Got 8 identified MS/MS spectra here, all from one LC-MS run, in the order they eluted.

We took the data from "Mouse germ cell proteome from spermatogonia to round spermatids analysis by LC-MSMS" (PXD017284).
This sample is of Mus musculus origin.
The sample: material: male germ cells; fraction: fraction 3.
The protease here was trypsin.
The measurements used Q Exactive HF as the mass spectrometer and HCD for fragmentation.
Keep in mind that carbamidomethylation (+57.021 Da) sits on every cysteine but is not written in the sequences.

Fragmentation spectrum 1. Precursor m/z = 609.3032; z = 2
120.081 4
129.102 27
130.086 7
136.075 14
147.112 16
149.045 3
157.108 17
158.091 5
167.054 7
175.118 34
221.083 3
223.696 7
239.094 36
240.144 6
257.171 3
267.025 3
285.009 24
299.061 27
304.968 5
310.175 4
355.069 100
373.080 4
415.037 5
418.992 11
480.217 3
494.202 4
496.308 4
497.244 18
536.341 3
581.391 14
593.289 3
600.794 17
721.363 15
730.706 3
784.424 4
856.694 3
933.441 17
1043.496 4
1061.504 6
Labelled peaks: 175.118 = y1+; 497.244 = b4+; 933.441 = y8+; 600.794 = precursor-NH3++; 157.108 = y1-H2O+; 721.363 = y6+; 1061.504 = y9+; 158.091 = y1-NH3+; 1043.496 = b9+; 480.217 = b4-NH3+; 257.171 = a2+
Assignment: RQPDITNSMR, probable, 90%
Chemical formula: C48H84N18O17S | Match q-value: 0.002 | Taxon: Mus musculus

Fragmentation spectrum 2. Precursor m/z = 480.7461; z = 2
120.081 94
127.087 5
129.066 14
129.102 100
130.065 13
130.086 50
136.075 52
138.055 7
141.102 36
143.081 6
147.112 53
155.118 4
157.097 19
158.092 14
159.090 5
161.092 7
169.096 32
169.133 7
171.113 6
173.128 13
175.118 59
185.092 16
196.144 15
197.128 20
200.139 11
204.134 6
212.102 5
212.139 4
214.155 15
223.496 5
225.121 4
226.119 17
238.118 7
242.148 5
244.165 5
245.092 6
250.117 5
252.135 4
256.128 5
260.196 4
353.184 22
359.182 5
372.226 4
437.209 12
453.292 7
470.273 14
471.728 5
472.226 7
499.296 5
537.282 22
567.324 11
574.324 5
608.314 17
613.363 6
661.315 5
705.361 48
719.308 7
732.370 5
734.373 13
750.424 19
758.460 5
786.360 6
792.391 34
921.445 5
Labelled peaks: 120.081 = immonium F; 175.118 = y1+; 705.361 = y6+; 141.102 = a2+; 792.391 = y7+; 169.096 = b2+; 353.184 = b4+; 537.282 = y4+; 608.314 = y5+; 158.092 = y1-NH3+; 238.118 = b3-H2O+; 256.128 = b3+
Assignment: APSPASFQR, confident, 99%
Chemical formula: C42H65N13O13 | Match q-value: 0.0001 | Taxon: Mus musculus

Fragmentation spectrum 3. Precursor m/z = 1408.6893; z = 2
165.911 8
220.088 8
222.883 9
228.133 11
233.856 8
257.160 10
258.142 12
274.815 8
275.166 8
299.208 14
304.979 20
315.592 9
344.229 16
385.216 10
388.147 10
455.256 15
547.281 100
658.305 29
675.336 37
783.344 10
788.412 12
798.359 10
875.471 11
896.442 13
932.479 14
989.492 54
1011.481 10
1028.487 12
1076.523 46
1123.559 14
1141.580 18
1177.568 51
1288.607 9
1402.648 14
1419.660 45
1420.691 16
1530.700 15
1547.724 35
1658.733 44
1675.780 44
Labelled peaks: 547.281 = y5+; 989.492 = y10+; 1177.568 = y12+; 1076.523 = y11+; 1419.660 = y14+; 1675.780 = y16+; 1658.733 = y16-NH3+; 675.336 = y6+; 1547.724 = y15+; 658.305 = y6-NH3+; 1141.580 = b12+; 1530.700 = y15-NH3+; 455.256 = b5+; 1402.648 = y14-NH3+; 1123.559 = b12-H2O+; 932.479 = y9+; 896.442 = b10-H2O+; 1028.487 = b11+; 258.142 = y2-NH3+; 788.412 = y7+; 228.133 = internal LN; 783.344 = b9-H2O+; 257.160 = y2-H2O+; 1011.481 = b11-NH3+; 385.216 = y3-H2O+; 1288.607 = y13-NH3+; 275.166 = y2+
Assignment: VGGLQGSDSLNIQQNQTSGGSLQGSQQK, confident, 99%
Chemical formula: C113H190N38O46 | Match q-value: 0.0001 | Taxon: Mus musculus

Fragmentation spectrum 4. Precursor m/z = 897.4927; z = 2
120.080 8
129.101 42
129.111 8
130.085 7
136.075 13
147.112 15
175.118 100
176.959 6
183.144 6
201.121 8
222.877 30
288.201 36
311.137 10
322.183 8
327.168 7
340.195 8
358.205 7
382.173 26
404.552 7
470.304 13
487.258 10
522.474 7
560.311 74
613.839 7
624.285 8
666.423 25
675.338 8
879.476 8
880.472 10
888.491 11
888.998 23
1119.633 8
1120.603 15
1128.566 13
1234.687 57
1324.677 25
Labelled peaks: 175.118 = y1+; 560.311 = y5+; 1234.687 = b12+; 1324.677 = y13+; 666.423 = b6+; 888.998 = precursor-H2O++ isotope; 470.304 = b4+; 1128.566 = y11+; 888.491 = precursor-H2O++; 1119.633 = b11+; 340.195 = b3-NH3+; 201.121 = internal VT; 675.338 = y6+; 129.111 = a1+; 358.205 = y3-NH3+
Assignment: RVTIPVPAGVEDGQTVR, probable, 90%
Chemical formula: C77H132N24O25 | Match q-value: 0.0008 | Taxon: Mus musculus

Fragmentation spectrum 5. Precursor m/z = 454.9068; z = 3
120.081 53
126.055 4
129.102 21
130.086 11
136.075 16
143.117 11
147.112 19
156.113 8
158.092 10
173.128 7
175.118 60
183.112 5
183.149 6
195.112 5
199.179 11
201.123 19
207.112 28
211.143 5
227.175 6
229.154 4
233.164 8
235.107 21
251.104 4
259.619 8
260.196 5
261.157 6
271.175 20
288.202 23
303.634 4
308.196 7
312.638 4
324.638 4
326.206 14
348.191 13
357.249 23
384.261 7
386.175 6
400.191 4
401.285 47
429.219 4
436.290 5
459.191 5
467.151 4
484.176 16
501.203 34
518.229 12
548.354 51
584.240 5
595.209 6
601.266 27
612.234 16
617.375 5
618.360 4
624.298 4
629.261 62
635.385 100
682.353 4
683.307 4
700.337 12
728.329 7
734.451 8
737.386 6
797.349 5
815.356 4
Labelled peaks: 635.385 = y5+; 629.261 = b5+; 175.118 = y1+; 120.081 = immonium F; 548.354 = y4+; 401.285 = y3+; 501.203 = b4+; 207.112 = internal SF-CO; 601.266 = a5+; 288.202 = y2+; 235.107 = internal SF; 271.175 = y2-NH3+; 612.234 = b5-NH3+; 484.176 = b4-NH3+; 348.191 = internal SFL; 700.337 = a6+; 199.179 = internal LI-CO; 158.092 = y1-NH3+; 734.451 = y6+; 233.164 = internal FL-CO; 384.261 = y3-NH3+; 728.329 = b6+; 261.157 = internal FL; 227.175 = internal LI; 386.175 = b3+; 617.375 = y5-H2O+; 797.349 = b7-H2O+; 618.360 = y5-NH3+; 815.356 = b7+; 251.104 = b4++; 400.191 = internal RDQ
Assignment: NDRDQVSFLIR, confident, 99%
Chemical formula: C58H95N19O19 | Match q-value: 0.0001 | Taxon: Mus musculus

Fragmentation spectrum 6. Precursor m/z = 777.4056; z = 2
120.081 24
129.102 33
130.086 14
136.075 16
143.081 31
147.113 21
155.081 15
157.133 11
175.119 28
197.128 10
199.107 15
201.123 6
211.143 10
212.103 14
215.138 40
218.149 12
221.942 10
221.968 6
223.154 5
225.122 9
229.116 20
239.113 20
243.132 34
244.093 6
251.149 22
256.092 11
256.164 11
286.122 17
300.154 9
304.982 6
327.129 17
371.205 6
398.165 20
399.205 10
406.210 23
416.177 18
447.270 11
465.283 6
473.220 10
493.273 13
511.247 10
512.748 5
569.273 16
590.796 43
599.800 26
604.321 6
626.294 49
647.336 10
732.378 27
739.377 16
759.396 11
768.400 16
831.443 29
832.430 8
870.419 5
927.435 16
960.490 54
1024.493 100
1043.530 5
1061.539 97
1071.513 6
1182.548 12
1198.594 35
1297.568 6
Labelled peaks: 1061.539 = y9+; 960.490 = y8+; 590.796 = y10-H2O++; 215.138 = a2+; 1198.594 = y10+; 243.132 = b2+; 831.443 = y7+; 175.119 = y1+; 732.378 = y6+; 599.800 = y10++; 768.400 = precursor-H2O++; 493.273 = b4+; 647.336 = y11-H2O++; 225.122 = b2-H2O+; 604.321 = y5+; 465.283 = a4+; 1043.530 = y9-H2O+
Assignment: ELLHTEVQNLMAR, confident, 99%
Chemical formula: C66H112N20O21S | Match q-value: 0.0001 | Taxon: Mus musculus

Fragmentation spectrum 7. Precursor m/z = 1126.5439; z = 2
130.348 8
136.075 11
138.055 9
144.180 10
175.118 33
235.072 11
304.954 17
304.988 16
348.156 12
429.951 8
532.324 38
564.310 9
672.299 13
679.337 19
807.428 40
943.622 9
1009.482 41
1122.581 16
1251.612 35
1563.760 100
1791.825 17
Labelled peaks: 1563.760 = y14+; 1009.482 = y9+; 807.428 = y7+; 532.324 = y4+; 1251.612 = y11+; 175.118 = y1+; 1791.825 = y16+; 1122.581 = y10+; 672.299 = b6-NH3+; 348.156 = b3+; 235.072 = internal SM[+15.9949]
Assignment: ISM[+15.9949]INNPSQEISDSSTPIFR, probable, 90%
Chemical formula: C95H154N26O35S | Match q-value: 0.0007 | Taxon: Mus musculus

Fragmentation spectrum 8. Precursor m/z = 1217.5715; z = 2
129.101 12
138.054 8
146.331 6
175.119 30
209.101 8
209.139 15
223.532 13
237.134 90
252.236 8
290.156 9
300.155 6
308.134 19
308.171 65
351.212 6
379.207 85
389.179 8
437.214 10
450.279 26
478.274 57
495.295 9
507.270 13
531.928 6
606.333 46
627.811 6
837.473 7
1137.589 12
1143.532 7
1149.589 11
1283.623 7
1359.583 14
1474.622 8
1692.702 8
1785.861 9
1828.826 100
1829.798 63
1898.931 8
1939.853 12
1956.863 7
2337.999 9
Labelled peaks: 1828.826 = y17+; 237.134 = b2+; 379.207 = b4+; 308.171 = b3+; 478.274 = b5+; 606.333 = b6+; 175.119 = y1+; 450.279 = a5+; 209.139 = a2+; 1359.583 = y12+; 1939.853 = y18-NH3+; 437.214 = y3+; 290.156 = b3-H2O+; 209.101 = internal HA; 1474.622 = y13+; 1956.863 = y18+; 1143.532 = y10+; 351.212 = a4+
Assignment: VHAAVQPGSLDSESGIFACAFDR, probable, 90%
Chemical formula: C105H160N30O35S | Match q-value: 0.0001 | Taxon: Mus musculus